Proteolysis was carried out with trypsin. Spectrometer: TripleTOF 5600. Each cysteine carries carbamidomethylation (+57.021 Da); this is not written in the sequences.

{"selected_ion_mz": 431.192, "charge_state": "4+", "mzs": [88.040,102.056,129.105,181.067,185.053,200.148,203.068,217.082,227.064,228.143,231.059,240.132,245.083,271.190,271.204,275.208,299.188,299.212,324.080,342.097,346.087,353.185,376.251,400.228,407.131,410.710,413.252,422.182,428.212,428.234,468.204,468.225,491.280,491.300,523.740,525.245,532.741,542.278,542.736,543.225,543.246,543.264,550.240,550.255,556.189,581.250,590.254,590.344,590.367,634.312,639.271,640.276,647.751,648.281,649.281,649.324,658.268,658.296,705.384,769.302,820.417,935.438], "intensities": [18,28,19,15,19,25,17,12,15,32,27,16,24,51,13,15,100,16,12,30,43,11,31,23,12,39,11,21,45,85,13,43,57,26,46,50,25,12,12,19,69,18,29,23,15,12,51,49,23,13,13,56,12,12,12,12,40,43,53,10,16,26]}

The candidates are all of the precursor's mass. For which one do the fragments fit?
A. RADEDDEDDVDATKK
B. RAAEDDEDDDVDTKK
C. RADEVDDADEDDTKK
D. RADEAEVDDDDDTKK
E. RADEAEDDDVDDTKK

The answer is B, RAAEDDEDDDVDTKK. Series b and y, matched ions: 3 for A, 15 for B, 4 for C, 6 for D and 11 for E.

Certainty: 99%
Peak assignments: 88.040: imm D | 102.056: imm E | 200.148: a2 | 217.082: internal-DT | 228.143: b2 | 271.190: a3 | 275.208: y2 | 299.188: b3 | 346.087: internal-DDD | 376.251: y3 | 410.710: y7²⁺ | 468.225: y8²⁺ | 491.280: y4 | 523.740: y9-H2O²⁺ | 525.245: b5-H2O | 532.741: y9²⁺ | 543.246: b5 | 581.250: y10-H2O²⁺ | 590.254: y10²⁺ | 590.344: y5 | 640.276: b6-H2O | 658.268: b6 | 705.384: y6 | 769.302: b7-H2O | 820.417: y7 | 935.438: y8